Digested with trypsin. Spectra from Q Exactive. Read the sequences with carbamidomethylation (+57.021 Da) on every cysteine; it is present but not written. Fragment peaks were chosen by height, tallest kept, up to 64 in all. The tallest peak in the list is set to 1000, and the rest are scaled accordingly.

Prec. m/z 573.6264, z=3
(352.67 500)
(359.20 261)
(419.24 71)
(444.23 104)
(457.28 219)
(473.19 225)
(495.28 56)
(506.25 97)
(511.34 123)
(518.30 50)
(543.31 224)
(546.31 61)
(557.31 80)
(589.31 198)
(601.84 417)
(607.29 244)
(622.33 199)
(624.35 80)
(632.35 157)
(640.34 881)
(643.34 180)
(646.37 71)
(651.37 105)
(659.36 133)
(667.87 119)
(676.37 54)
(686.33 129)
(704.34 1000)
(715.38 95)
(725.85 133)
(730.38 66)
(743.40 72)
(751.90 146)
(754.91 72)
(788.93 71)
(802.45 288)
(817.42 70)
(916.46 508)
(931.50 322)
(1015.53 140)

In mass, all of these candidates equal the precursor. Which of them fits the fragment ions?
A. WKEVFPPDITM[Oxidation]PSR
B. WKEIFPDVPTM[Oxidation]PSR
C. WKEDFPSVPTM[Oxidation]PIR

(B)

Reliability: confident
Fragment annotation: 352.67 y6^2, 359.20 y3, 444.23 b3, 506.25 y4, 518.30 int(KEIF), 557.31 b4, 607.29 y5, 640.34 y6-CH4SO, 686.33 y6-H2O, 704.34 y6, 916.46 b7, 1015.53 b8